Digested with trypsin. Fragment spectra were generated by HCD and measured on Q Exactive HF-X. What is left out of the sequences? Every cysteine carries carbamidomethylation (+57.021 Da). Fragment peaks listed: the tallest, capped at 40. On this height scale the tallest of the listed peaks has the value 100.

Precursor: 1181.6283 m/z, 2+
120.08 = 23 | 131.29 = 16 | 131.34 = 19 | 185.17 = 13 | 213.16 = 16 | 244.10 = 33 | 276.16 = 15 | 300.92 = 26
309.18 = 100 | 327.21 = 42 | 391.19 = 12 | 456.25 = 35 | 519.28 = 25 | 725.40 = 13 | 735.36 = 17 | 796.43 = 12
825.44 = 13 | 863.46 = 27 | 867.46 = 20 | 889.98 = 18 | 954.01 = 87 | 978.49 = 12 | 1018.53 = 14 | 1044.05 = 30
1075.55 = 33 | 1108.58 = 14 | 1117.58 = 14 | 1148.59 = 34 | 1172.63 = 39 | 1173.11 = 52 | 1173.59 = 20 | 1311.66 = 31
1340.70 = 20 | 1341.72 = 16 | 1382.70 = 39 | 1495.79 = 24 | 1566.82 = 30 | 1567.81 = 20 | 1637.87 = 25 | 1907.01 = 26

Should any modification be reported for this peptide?
No reportable modification.

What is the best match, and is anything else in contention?
  IVNEPTAAALAYGLDKTDKDEK | confident, 99%

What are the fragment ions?
954.01,y18++
1173.11,precursor-NH3++
327.21,b3
1382.70,y12
1172.63,precursor-H2O++
456.25,b4
1148.59,y10
1075.55,y20++
244.10,NE internal
1311.66,y11
1044.05,b20++
1566.82,y14
863.46,y7
1907.01,y18
519.28,y4
1637.87,y15
1495.79,y13
735.36,y6
213.16,b2
276.16,y2
1018.53,y19++
1108.58,b21++
725.40,b7
185.17,a2
978.49,y8
391.19,y3
796.43,b8

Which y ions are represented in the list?
y2, y3, y4, y6, y7, y8, y10, y11, y12, y13, y14, y15, y18, y19 and y20.

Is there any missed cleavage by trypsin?
2 altogether: after K16 and K19.